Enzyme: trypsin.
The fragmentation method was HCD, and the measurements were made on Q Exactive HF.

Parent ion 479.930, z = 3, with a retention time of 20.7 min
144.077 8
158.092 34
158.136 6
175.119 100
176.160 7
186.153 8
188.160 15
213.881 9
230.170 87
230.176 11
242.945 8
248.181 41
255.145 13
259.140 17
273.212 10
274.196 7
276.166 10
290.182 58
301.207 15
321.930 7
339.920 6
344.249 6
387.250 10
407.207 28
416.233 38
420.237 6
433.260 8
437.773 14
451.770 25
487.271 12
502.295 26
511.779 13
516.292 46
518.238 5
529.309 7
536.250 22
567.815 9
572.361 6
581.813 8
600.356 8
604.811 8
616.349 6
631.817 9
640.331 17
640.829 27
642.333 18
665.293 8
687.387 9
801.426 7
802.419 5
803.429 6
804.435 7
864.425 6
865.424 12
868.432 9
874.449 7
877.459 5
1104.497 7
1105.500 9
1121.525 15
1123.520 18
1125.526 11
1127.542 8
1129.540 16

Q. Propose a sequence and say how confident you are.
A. [TMT6plex]-ADK[TMT6plex]EEMTR
Match confidence: firm

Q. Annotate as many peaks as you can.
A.
| m/z | ion |
|---|---|
| 158.092 | y1-NH3 |
| 175.119 | y1 |
| 230.170 | tag ion |
| 259.140 | y2-NH3 |
| 273.212 | a1 |
| 276.166 | y2 |
| 301.207 | b1 |
| 387.250 | b3^2 |
| 407.207 | y3 |
| 416.233 | b2 |
| 451.770 | b4^2 |
| 511.779 | y6^2 |
| 516.292 | b5^2 |
| 518.238 | y4-H2O |
| 536.250 | y4 |
| 581.813 | b6^2 |
| 616.349 | int. K[TMT6plex]EE |
| 665.293 | y5 |

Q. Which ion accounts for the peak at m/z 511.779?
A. m/z: 511.779 | Ion: y6^2 | Description: the last 6 residues (KEEMTR), charge 2+

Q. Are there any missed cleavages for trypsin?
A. The number of missed sites is 1: after K3.